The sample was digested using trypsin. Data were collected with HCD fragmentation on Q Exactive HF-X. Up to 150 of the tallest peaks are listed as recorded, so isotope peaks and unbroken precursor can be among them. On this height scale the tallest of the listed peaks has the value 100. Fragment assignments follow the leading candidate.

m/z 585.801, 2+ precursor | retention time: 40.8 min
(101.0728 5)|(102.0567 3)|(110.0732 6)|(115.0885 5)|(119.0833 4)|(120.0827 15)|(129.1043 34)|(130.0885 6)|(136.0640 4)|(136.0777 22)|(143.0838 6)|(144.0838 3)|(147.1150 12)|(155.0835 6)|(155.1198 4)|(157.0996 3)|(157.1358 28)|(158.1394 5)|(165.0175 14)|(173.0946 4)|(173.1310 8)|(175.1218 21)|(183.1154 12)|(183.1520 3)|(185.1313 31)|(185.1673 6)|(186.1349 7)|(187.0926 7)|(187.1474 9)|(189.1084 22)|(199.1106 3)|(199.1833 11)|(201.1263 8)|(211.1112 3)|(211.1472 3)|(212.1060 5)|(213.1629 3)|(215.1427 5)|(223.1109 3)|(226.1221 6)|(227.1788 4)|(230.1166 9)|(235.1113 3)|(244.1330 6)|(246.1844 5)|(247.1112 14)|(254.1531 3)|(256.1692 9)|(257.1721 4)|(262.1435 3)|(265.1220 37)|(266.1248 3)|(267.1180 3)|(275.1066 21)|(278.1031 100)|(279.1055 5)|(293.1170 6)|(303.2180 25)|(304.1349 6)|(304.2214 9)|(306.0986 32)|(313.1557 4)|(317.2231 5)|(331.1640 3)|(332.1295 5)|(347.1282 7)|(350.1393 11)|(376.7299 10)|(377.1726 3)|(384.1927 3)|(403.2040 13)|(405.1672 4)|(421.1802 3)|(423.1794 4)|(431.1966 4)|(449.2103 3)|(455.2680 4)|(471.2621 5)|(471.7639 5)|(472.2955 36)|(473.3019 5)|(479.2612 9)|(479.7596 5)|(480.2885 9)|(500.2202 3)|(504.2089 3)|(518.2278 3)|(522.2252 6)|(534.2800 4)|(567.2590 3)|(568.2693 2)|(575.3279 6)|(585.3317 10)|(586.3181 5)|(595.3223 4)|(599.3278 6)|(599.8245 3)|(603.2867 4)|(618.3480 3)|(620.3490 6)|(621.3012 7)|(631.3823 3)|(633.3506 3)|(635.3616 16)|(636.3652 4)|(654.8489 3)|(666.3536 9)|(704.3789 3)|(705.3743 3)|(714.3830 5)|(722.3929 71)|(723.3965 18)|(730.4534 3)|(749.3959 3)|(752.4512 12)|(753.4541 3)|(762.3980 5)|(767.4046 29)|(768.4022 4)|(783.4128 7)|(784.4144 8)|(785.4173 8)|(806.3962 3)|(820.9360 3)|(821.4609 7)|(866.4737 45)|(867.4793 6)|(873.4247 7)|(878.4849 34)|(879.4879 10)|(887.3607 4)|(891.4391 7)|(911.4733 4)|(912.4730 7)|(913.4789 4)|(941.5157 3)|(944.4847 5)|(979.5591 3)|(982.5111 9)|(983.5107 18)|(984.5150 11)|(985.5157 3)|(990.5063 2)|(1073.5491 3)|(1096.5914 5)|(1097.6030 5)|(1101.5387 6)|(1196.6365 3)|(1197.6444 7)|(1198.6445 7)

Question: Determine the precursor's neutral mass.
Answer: Taking the proton mass 1.00728 off the m/z and then multiplying by 2 gives 1169.587 Da.

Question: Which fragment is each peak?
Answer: 175.1218 is y_1; 472.2955 is y_4; 635.3616 is y_5; 722.3929 is y_6; 821.4609 is y_7; 878.4849 is y_8; 293.1170 is b_2; 350.1393 is b_3; 449.2103 is b_4; 455.2680 is y_4-17; 704.3789 is y_6-18; 275.1066 is b_2-18; 332.1295 is b_3-18; 431.1966 is b_4-18; 518.2278 is b_5-18; 102.0567 is a_1; 265.1220 is a_2; 226.1221 is int. GVS-18; 244.1330 is int. GVS; 136.0777 is imm(Y); 266.1248 is a_2 iso1; 473.3019 is y_4 iso1; 636.3652 is y_5 iso1; 723.3965 is y_6 iso1; 879.4879 is y_8 iso1

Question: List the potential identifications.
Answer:
  EYGVSYPTVR (prob. 99%)

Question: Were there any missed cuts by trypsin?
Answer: Missed cleavages: none.

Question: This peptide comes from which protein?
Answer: DUF2089 domain-containing protein (CNY62_01400, A0A1D2KSX0, Brochothrix thermosphacta), residues 31 to 40.

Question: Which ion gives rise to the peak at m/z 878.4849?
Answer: m/z 878.4849 is assigned as y_8, that is, the last 8 residues (GVSYPTVR), charge 1+.